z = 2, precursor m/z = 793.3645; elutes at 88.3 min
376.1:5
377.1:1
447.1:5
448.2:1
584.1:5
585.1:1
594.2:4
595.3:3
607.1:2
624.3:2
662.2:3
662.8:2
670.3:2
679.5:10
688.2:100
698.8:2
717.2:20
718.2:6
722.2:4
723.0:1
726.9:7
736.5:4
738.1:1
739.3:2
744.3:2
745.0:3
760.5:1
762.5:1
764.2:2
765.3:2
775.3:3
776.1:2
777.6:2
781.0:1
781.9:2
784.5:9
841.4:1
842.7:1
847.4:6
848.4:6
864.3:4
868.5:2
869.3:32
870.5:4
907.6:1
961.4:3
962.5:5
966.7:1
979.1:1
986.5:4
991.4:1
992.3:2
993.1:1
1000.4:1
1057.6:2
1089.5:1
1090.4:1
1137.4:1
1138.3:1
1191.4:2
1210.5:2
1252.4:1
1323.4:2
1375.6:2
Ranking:
  [TMT6plex]-TLYDFPGNDAED (99%)
Modified residues: a TMT 6/10/11-plex tag on the N-terminus
Formula: C67[13C]4H101N14[15N]O26
Calculated mass: 1584.7147 Da
Precursor mass error: -0.1 ppm
Backbone bonds with an ion: 4 of 11
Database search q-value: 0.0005
Annotation:
376.1:5 "n/a"
377.1:1 "n/a"
447.1:5 "n/a"
448.2:1 "n/a"
584.1:5 "n/a"
585.1:1 "n/a"
594.2:4 "n/a"
595.3:3 "n/a"
607.1:2 "b3"
624.3:2 "n/a"
662.2:3 "n/a"
662.8:2 "n/a"
670.3:2 "n/a"
679.5:10 "n/a"
688.2:100 "n/a"
698.8:2 "n/a"
717.2:20 "y7"
718.2:6 "y7 M+1"
722.2:4 "b4"
723.0:1 "n/a"
726.9:7 "n/a"
736.5:4 "n/a"
738.1:1 "n/a"
739.3:2 "n/a"
744.3:2 "n/a"
745.0:3 "n/a"
760.5:1 "n/a"
762.5:1 "n/a"
764.2:2 "n/a"
765.3:2 "n/a"
775.3:3 "n/a"
776.1:2 "n/a"
777.6:2 "n/a"
781.0:1 "n/a"
781.9:2 "n/a"
784.5:9 "prec-18^2"
841.4:1 "n/a"
842.7:1 "n/a"
847.4:6 "n/a"
848.4:6 "n/a"
864.3:4 "y8"
868.5:2 "n/a"
869.3:32 "b5"
870.5:4 "b5 M+1"
907.6:1 "n/a"
961.4:3 "y9-18"
962.5:5 "n/a"
966.7:1 "n/a"
979.1:1 "n/a"
986.5:4 "n/a"
991.4:1 "n/a"
992.3:2 "n/a"
993.1:1 "n/a"
1000.4:1 "n/a"
1057.6:2 "n/a"
1089.5:1 "n/a"
1090.4:1 "n/a"
1137.4:1 "n/a"
1138.3:1 "n/a"
1191.4:2 "n/a"
1210.5:2 "n/a"
1252.4:1 "n/a"
1323.4:2 "b10"
1375.6:2 "n/a"

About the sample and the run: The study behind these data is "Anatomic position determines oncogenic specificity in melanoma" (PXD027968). Taxon: Homo sapiens. Sample details: strain: WM3918; material: melanoma cells; genotype: CRKL overexpression; extract: anti-V5 immunoprecipitation; multiplexed groups: V5-tagged CRKL bait (6 replicates) and untagged CRKL control (5 replicates). Digestion enzyme: trypsin. Measured on Orbitrap Fusion Lumos (CID). The fragment scans are low resolution (about ±0.5 m/z).